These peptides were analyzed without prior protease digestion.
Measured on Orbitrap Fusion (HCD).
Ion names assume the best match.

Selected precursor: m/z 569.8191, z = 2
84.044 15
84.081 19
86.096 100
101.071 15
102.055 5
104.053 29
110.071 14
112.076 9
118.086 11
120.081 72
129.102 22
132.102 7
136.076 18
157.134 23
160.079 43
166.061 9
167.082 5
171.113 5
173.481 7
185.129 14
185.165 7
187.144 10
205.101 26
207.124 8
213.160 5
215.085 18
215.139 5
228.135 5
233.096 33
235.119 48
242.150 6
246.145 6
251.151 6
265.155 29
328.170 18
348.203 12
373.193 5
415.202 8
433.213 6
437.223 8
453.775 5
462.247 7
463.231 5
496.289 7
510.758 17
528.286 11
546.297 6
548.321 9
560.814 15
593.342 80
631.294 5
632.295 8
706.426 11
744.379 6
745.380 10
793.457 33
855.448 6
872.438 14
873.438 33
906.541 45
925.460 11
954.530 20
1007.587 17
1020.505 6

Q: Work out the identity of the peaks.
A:
- y1 +L, 132.10
- y2 +N, 246.15
- y4 +HI, 496.29
- y5 +P, 593.34
- y6 +I, 706.43
- y7 +S, 793.46
- y8 +L, 906.54
- y8^2+, 453.78
- y9 +T, 1007.59
- b2 +MT, 233.10
- b4 +LS, 433.21
- b5 +I, 546.30
- y2-18, 228.14
- b2-18, 215.09
- b3-18, 328.17
- b4-18, 415.20
- b5-18, 528.29
- a2, 205.10
- precursor-18^2+, 560.81
- int TL-28, 187.14
- int PH-28, 207.12
- int TL, 215.14
- int PH, 235.12
- int HI, 251.15
- int IPH, 348.20
- int PHIN, 462.25
- imm(L/I), 86.10
- imm(M), 104.05
- imm(H), 110.07

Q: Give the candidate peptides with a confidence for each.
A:
1) MTLSIPHINL (99%)

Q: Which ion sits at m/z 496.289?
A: The identity of the m/z 496.289 peak is y4: the last 4 residues (HINL), charge 1+.

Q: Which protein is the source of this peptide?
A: Lymphokine-activated killer T-cell-originated protein kinase (PBK, Q96KB5), residues 241 to 250.

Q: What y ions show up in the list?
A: y1, y2, y4, y5, y6, y7, y8 and y9.